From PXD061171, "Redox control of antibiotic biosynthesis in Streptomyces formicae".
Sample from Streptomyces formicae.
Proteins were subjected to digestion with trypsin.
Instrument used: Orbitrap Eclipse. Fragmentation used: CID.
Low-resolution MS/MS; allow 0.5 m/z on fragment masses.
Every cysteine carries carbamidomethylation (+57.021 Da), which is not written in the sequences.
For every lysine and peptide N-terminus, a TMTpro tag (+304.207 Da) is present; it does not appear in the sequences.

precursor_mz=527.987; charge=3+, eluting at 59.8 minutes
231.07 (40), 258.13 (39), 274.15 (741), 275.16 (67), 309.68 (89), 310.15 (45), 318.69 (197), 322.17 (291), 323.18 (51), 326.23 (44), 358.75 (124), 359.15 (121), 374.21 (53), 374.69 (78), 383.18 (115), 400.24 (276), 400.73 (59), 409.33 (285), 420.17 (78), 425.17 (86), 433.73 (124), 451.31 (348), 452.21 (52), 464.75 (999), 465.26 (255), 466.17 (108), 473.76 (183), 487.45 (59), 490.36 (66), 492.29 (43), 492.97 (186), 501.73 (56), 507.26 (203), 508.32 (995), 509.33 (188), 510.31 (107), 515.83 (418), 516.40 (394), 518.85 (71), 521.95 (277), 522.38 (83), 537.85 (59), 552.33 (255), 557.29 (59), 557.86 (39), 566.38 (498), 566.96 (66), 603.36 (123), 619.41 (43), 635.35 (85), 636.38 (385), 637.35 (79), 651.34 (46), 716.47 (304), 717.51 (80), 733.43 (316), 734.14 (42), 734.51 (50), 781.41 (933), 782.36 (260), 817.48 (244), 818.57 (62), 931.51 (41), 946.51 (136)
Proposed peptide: VGAALTEQGK
Conf.: 99%
PTMs: only the fixed ones
Formula: C57[13C]14H122N14[15N]4O21
Backbone bonds with an ion: 6 of 9
From protein: O-methyltransferase (KY5_0301, A0A291Q0Q7)
Residues: 78-87
Organism: Streptomyces formicae
Measured neutral mass: 1580.939 Da
Order taken from the database: V1-A4
Fragment assignments:
231.07 40 n/a
258.13 39 n/a
274.15 741 n/a
275.16 67 n/a
309.68 89 n/a
310.15 45 n/a
318.69 197 y(3)²⁺
322.17 291 n/a
323.18 51 n/a
326.23 44 n/a
358.75 124 b(5)²⁺
359.15 121 n/a
374.21 53 n/a
374.69 78 n/a
383.18 115 y(4)²⁺
400.24 276 b(6)-H2O²⁺
400.73 59 n/a
409.33 285 b(6)²⁺
420.17 78 n/a
425.17 86 n/a
433.73 124 y(5)²⁺
451.31 348 y(1)
452.21 52 y(1) iso1
464.75 999 b(7)-H2O²⁺
465.26 255 n/a
466.17 108 n/a
473.76 183 b(7)²⁺
487.45 59 n/a
490.36 66 n/a
492.29 43 n/a
492.97 186 n/a
501.73 56 n/a
507.26 203 n/a
508.32 995 y(2)
509.33 188 y(2) iso1
510.31 107 n/a
515.83 418 n/a
516.40 394 n/a
518.85 71 n/a
521.95 277 precursor-H2O³⁺
522.38 83 n/a
537.85 59 b(8)²⁺
552.33 255 y(8)-H2O²⁺
557.29 59 b(9)-H2O²⁺
557.86 39 n/a
566.38 498 b(9)²⁺
566.96 66 n/a
603.36 123 b(4)
619.41 43 y(3)-NH3
635.35 85 n/a
636.38 385 y(3)
637.35 79 y(3) iso1
651.34 46 n/a
716.47 304 b(5)
717.51 80 b(5) iso1
733.43 316 n/a
734.14 42 n/a
734.51 50 n/a
781.41 933 n/a
782.36 260 n/a
817.48 244 b(6)
818.57 62 b(6) iso1
931.51 41 n/a
946.51 136 b(7)